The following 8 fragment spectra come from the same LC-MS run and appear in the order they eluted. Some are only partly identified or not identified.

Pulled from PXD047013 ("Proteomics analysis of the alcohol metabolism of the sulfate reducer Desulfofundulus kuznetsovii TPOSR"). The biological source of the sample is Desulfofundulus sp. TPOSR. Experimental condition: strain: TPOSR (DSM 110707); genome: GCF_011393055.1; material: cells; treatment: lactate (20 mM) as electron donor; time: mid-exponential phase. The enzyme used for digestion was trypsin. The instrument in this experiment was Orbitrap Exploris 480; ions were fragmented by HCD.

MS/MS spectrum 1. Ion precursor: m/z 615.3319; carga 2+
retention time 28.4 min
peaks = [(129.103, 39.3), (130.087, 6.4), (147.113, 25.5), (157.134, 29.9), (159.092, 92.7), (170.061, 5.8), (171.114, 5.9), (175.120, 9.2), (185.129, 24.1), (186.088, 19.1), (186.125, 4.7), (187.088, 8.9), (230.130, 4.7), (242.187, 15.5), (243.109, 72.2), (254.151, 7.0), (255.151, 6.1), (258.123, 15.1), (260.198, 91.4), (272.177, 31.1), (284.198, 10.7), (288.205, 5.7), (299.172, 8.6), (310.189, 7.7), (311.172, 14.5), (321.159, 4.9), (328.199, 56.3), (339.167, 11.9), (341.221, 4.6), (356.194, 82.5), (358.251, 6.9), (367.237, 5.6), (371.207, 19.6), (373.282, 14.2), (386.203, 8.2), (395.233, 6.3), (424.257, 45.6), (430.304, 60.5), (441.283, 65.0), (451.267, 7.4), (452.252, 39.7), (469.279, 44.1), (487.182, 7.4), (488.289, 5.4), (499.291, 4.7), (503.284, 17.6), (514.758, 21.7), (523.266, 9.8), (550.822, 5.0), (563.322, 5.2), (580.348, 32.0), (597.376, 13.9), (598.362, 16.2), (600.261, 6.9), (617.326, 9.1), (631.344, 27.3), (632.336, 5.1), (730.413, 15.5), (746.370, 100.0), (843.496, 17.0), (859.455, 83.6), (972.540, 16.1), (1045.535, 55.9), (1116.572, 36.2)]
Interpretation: IAWIDQGGEIK
Probability: 99%
Modified residues: none; Calculated mass: 1228.6452 Da; Mass error: +3.3 ppm; Share of listed intensity explained: 52%
Marked peaks: y1 (147.113), y2 (260.198), y5 (503.284), y6 (631.344), y7 (746.370), y8 (859.455), y9 (1045.535), y9²⁺ (523.266), y10 (1116.572), b2 (185.129), b3 (371.207), y1-H2O (129.103), y1-NH3 (130.087), y2-H2O (242.187), y9-NH3²⁺ (514.758), a2 (157.134), int(QG) (186.088), int(AW-CO) (230.130), int(QGG) (243.109), int(AW) (258.123), immonium W (159.092)

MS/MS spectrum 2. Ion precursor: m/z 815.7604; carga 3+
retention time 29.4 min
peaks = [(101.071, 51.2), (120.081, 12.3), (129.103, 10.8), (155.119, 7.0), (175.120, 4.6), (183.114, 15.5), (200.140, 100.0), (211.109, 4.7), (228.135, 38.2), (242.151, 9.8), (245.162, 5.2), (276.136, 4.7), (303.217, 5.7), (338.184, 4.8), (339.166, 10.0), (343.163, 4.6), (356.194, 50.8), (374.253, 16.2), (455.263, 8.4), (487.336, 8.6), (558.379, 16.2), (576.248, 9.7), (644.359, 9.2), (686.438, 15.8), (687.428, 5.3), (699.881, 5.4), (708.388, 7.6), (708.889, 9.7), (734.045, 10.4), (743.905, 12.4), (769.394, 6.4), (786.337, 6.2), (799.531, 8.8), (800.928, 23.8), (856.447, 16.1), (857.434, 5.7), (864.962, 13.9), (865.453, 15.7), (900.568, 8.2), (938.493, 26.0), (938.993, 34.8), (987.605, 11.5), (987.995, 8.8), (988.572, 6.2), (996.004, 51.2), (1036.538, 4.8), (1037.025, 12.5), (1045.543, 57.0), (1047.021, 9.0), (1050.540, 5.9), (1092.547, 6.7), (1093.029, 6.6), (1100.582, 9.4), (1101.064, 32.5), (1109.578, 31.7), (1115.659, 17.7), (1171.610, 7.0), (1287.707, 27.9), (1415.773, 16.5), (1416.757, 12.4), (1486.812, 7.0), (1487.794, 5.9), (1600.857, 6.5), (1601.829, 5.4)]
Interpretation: NLQVDFQNAQGDQSTLQAIARK
Probability: 99%
Modified residues: none; Calculated mass: 2444.2408 Da; Mass error: +7.6 ppm; Share of listed intensity explained: 83%
Marked peaks: y2 (303.217), y3 (374.253), y4 (487.336), y5 (558.379), y6 (686.438), y7 (799.531), y8 (900.568), y9 (987.605), y10 (1115.659), y12 (1287.707), y12²⁺ (644.359), y13 (1415.773), y13²⁺ (708.388), y14 (1486.812), y14²⁺ (743.905), y15 (1600.857), y15²⁺ (800.928), y16²⁺ (864.962), y17²⁺ (938.493), y18²⁺ (996.004), y19²⁺ (1045.543), y20²⁺ (1109.578), b2 (228.135), b3 (356.194), b4 (455.263), y1-H2O (129.103), y13-NH3²⁺ (699.881), y16-NH3²⁺ (856.447), y19-H2O²⁺ (1036.538), y19-NH3²⁺ (1037.025), y20-H2O²⁺ (1100.582), y20-NH3²⁺ (1101.064), b2-NH3 (211.109), b3-H2O (338.184), b3-NH3 (339.166), a2 (200.140), int(LQ) (242.151), int(FQ) (276.136), int(QVD) (343.163), immonium Q (101.071), immonium F (120.081), y13²⁺ iso1 (708.889), y17²⁺ iso1 (938.993)

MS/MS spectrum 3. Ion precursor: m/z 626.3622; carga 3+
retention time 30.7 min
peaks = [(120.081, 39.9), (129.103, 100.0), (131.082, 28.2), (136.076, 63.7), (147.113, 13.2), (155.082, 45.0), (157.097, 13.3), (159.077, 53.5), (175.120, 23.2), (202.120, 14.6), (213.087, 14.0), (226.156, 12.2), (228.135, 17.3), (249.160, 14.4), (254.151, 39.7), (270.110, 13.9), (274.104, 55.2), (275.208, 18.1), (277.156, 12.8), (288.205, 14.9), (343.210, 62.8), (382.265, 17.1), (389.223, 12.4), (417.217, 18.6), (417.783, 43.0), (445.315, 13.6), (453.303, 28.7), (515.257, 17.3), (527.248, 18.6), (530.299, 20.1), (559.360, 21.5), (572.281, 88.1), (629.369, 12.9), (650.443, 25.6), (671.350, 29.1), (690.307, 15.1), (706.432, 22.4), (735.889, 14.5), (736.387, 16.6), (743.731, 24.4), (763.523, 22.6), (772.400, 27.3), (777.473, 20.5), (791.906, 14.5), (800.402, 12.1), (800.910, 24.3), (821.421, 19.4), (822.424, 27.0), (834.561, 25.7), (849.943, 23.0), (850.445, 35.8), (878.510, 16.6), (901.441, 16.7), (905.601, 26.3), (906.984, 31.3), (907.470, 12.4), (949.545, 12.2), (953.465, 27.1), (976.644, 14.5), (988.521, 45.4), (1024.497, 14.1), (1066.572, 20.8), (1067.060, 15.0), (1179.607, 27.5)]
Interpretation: LRPVLALAAAETVGGDPAR
Probability: 99%
Modified residues: none; Calculated mass: 1876.0530 Da; Mass error: +6.2 ppm; Share of listed intensity explained: 28%
Marked peaks: y1 (175.120), y3 (343.210), y5 (515.257), y6 (572.281), y7 (671.350), y8 (772.400), y9 (901.441), b6 (650.443), b7 (763.523), b7²⁺ (382.265), b8 (834.561), b8²⁺ (417.783), b9 (905.601), b9²⁺ (453.303), int(GDP) (270.110)

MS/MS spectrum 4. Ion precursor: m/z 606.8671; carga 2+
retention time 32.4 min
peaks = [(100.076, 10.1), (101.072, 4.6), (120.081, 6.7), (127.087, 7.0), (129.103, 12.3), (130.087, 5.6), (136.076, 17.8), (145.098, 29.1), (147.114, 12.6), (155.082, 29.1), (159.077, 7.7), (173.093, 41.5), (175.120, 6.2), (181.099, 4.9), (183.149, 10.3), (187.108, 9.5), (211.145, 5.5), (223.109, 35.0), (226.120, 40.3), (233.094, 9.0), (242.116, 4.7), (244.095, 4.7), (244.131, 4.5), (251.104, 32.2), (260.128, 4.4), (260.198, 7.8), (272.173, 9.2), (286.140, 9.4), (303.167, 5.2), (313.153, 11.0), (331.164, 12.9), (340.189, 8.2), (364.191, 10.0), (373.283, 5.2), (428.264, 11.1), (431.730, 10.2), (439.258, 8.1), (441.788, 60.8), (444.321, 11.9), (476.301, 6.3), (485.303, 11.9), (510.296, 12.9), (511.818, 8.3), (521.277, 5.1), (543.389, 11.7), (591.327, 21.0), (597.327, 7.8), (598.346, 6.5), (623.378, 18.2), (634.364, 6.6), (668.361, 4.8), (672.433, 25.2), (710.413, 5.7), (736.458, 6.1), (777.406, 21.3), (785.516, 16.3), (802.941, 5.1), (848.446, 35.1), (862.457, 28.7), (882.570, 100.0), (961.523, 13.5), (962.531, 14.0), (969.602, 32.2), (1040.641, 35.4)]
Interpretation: ATASPIEVALLK
Probability: 99%
Modified residues: none; Calculated mass: 1211.7125 Da; Mass error: +5.9 ppm; Share of listed intensity explained: 62%
Marked peaks: y1 (147.114), y2 (260.198), y3 (373.283), y4 (444.321), y5 (543.389), y6 (672.433), y7 (785.516), y8 (882.570), y8²⁺ (441.788), y9 (969.602), y9²⁺ (485.303), y10 (1040.641), b2 (173.093), b3 (244.131), b4 (331.164), y1-H2O (129.103), y1-NH3 (130.087), y9-H2O²⁺ (476.301), y10-H2O²⁺ (511.818), b2-H2O (155.082), b3-H2O (226.120), b4-H2O (313.153), a2 (145.098), a4 (303.167), int(AS) (159.077), int(PI-CO) (183.149), int(PI) (211.145), int(TAS-H2O) (242.116), int(TAS) (260.128), int(PIE) (340.189), int(PIEV) (439.258), int(PIEVA) (510.296), int(PIEVAL) (623.378)
Further peaks fit a co-eluting peptide: SYIAWYGVPR, 2+, precursor 606.32. Ions: y1 (175.120), b2 (251.104), y2 (272.173), b3 (364.191), y4 (428.264), y5 (591.327), y6 (777.406), y7 (848.446)

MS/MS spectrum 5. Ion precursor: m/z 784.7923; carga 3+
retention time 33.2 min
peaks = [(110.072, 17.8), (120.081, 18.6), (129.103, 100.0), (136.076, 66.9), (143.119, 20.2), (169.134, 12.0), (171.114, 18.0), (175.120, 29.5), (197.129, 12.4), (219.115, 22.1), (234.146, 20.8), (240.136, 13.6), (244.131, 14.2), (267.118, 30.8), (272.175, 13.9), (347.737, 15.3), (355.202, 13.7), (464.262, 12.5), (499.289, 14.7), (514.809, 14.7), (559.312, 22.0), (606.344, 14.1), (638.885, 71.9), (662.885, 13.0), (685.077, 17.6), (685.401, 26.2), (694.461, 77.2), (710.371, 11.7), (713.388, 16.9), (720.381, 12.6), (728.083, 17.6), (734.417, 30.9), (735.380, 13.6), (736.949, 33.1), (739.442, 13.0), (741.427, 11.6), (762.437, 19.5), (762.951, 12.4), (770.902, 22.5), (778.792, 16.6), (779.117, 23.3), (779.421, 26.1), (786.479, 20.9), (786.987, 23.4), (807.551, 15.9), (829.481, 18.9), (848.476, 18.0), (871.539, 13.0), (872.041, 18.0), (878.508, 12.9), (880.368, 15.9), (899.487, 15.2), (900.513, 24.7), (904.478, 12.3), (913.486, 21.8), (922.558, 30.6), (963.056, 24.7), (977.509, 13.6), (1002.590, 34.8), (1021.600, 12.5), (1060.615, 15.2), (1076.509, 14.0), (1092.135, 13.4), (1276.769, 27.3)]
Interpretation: GIEKAVDKAVEAIKAAAKPVESK
Probability: 90%
Modified residues: none; Calculated mass: 2351.3424 Da; Mass error: +5.4 ppm; Share of listed intensity explained: 29%
Marked peaks: y2 (234.146), y5 (559.312), y8 (829.481), y9 (900.513), y10²⁺ (514.809), y19²⁺ (963.056), y20³⁺ (685.077), b2 (171.114), b5 (499.289), b7 (713.388), b12²⁺ (606.344), b13²⁺ (662.885), b15²⁺ (762.437), y1-H2O (129.103), y7-NH3 (741.427), a2 (143.119), p-H2O³⁺ (778.792), p-NH3³⁺ (779.117)

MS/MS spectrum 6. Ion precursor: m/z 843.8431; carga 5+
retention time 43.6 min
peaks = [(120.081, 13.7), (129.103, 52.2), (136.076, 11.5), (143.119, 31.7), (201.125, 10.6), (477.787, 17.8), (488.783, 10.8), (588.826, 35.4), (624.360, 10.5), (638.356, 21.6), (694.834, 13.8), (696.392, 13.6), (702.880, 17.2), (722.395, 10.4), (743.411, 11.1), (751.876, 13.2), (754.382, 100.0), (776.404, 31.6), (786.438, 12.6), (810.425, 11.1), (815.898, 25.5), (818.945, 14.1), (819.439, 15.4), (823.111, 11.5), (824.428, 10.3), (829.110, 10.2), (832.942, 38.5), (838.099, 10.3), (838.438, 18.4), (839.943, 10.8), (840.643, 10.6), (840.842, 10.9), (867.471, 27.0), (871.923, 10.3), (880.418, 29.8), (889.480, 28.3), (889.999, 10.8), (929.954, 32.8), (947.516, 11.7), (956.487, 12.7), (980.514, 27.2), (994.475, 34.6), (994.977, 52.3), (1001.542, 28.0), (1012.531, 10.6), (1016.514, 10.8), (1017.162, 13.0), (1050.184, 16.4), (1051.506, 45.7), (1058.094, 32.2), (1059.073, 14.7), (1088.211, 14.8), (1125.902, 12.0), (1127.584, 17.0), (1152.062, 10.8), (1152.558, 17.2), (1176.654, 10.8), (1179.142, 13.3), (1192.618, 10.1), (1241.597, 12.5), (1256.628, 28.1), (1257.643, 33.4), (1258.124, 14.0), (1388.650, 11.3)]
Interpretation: GIKEGDKLLLTYQDKPMAILEVEEIFTYDKQEMAQK
Probability: 90%
Modified residues: none; Calculated mass: 4214.1531 Da; Mass error: +6.2 ppm; Share of listed intensity explained: 36%
Marked peaks: y10 (1241.597), y11 (1388.650), y11²⁺ (694.834), y13²⁺ (815.898), y14²⁺ (880.418), y15²⁺ (929.954), y16²⁺ (994.475), y25³⁺ (1016.514), y26³⁺ (1050.184), b9²⁺ (477.787), b18²⁺ (1001.542), b19²⁺ (1058.094), b20³⁺ (743.411), b21²⁺ (1179.142), b21³⁺ (786.438), y1-H2O (129.103), a2 (143.119), immonium F (120.081), immonium Y (136.076), y16²⁺ iso1 (994.977)
Further peaks fit a co-eluting peptide: HIGKQALLDEAVEM(ox)LIPEAYFK, 3+, precursor 844.45. Ions: y6 (754.382), y7 (867.471), y9 (1127.584), y10 (1256.628)

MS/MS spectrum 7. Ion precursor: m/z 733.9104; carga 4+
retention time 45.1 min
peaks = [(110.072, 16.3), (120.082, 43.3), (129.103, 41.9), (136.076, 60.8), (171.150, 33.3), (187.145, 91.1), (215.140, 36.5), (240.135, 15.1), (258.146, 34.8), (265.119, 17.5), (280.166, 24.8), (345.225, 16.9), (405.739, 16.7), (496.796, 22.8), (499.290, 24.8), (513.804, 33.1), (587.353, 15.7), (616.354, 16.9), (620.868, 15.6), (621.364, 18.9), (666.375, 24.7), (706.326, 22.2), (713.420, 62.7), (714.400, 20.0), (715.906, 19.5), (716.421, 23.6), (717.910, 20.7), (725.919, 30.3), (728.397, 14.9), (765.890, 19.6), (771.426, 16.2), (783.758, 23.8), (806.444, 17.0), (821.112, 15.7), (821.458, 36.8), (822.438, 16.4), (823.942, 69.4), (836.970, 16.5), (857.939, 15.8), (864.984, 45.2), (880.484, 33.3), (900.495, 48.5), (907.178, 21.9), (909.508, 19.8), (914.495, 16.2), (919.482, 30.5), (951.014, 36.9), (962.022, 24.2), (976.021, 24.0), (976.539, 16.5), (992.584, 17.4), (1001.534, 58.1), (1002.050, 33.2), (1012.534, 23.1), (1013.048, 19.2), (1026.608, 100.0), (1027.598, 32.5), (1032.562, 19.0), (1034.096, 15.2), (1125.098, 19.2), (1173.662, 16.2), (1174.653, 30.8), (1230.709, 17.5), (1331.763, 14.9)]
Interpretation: TLKEAGLPVTYISEVTGFPEILDGRVK
Probability: 90%
Modified residues: none; Calculated mass: 2931.5957 Da; Mass error: +5.7 ppm; Share of listed intensity explained: 46%
Marked peaks: y9 (1026.608), y9²⁺ (513.804), y12²⁺ (666.375), y13²⁺ (715.906), y15²⁺ (823.942), y17²⁺ (962.022), y18²⁺ (1012.534), y23³⁺ (821.112), b2 (215.140), b7 (713.420), b8²⁺ (405.739), b11 (1173.662), b17²⁺ (880.484), y1-H2O (129.103), y14-H2O²⁺ (771.426), b10-H2O (992.584), b10-H2O²⁺ (496.796), a2 (187.145), int(KE-H2O) (240.135), int(KE) (258.146), int(TY) (265.119), immonium F (120.082), immonium Y (136.076)

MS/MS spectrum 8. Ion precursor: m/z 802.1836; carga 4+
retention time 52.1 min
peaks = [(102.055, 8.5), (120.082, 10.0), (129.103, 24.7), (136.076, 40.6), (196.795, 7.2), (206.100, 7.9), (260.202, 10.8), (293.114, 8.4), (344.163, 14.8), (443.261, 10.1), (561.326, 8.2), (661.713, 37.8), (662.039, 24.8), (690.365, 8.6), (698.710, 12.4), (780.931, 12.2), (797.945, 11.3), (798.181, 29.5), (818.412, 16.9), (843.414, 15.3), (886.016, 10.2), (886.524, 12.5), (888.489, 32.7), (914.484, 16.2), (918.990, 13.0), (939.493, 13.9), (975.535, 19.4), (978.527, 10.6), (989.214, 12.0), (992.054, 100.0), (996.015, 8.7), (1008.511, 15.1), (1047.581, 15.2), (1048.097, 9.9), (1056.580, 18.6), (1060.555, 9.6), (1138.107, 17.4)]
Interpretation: QIKDWFIYEPDLEKAIQLGMELREIK
Probability: 60%
Marked peaks: y2 (260.202), y8 (975.535), y15²⁺ (886.016), y17²⁺ (992.054), y17³⁺ (661.713), y18²⁺ (1056.580), y19²⁺ (1138.107), b6 (818.412), y1-H2O (129.103), y18-H2O²⁺ (1047.581), b7-NH3 (914.484), int(YE) (293.114), immonium E (102.055), immonium F (120.082), immonium Y (136.076), y15²⁺ iso1 (886.524)